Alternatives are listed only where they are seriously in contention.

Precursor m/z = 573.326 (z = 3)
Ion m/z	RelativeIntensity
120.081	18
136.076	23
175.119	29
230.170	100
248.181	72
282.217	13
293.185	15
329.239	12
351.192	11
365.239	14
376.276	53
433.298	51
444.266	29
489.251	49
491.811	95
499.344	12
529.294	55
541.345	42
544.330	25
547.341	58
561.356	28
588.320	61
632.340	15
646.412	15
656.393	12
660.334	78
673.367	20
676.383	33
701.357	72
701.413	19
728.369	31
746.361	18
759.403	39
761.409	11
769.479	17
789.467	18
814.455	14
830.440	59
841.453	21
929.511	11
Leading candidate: [TMT6plex]-NANMVAVLDQGK[TMT6plex] [99%]
Matched intensity: 41%
Backbone bonds with an ion: 9 of 11
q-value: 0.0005
Protein match: ATP-binding cassette sub-family B member 10, mitochondrial (ABCB10, Q9NRK6)
Neutral mass: 1716.956 Da
Order not shown by the fragments: N1-N3
Annotated peaks: {"230.170": "cleaved tag", "376.276": "y1", "433.298": "y2", "529.294": "b3", "544.330": "y3-17", "561.356": "y3", "632.340": "a4", "660.334": "b4", "676.383": "y4", "759.403": "b5", "789.467": "y5", "830.440": "b6", "929.511": "b7"}

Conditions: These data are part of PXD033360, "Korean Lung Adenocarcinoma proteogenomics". Sample species: Homo sapiens. Protein cleavage by trypsin. The fragmentation method was HCD, and the measurements were made on Q Exactive.